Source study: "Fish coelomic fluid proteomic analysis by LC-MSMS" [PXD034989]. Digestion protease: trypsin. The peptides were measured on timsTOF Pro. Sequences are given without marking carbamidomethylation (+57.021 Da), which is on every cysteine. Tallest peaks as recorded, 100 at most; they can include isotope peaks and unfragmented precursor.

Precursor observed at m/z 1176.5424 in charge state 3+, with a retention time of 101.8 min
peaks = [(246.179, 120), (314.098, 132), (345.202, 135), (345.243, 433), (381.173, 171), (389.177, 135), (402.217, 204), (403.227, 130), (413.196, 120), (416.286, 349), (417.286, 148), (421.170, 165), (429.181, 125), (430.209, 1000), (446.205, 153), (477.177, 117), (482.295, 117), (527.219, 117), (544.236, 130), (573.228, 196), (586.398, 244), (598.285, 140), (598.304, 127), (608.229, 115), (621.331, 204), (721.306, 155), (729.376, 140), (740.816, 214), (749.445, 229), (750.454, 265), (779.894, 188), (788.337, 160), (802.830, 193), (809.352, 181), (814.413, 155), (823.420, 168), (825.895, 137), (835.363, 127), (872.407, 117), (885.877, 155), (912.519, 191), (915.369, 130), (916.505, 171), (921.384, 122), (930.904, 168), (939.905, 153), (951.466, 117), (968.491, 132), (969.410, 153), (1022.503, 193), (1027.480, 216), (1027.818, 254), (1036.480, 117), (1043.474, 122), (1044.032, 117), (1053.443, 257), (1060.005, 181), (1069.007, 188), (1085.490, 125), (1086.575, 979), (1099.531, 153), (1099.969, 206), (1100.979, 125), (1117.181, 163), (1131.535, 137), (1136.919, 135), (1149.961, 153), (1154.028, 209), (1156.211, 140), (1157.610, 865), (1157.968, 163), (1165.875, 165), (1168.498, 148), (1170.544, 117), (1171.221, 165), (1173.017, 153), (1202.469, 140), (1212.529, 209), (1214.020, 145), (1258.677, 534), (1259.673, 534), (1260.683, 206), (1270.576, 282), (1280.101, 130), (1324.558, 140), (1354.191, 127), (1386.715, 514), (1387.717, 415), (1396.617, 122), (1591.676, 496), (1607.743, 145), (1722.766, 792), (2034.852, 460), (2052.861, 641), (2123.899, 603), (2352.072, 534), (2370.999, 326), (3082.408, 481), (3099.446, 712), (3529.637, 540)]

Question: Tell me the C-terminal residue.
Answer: Lysine, K.

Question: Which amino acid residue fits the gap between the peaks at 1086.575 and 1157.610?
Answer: Difference 71.035, in line with alanine (A) (residue mass 71.037).

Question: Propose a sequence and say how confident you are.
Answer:
#1 CGLVPAM(ox)VEQYESELCSTAGATASSYYAVAVVK	99%

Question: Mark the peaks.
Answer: 246.179 y(2); 345.243 y(3); 416.286 y(4); 586.398 y(6); 749.445 y(7); 912.519 y(8); 1086.575 y(10); 1157.610 y(11); 1258.677 y(12); 1386.715 y(14); 729.376 y(15)^2; 779.894 y(16)^2; 823.420 y(17)^2; 430.209 b(4); 598.304 b(6); 1722.766 b(15); 2370.999 b(22); 621.331 y(12)-17^2; 814.413 y(17)-18^2; 951.466 y(19)-17^2; 1591.676 b(14)-18; 2052.861 b(18)-18; 2123.899 b(19)-18; 1170.544 p-18^3; 421.170 EQY internal; 544.236 PAM(ox)VE internal; 417.286 y(4) 13C; 1259.673 y(12) 13C; 1260.683 y(12) 13C2; 1387.717 y(14) 13C

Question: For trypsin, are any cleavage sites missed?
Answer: It has none.

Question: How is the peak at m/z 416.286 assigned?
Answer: You are looking at y(4) at m/z 416.286, which corresponds to the last 4 residues (AVVK), charge 1+.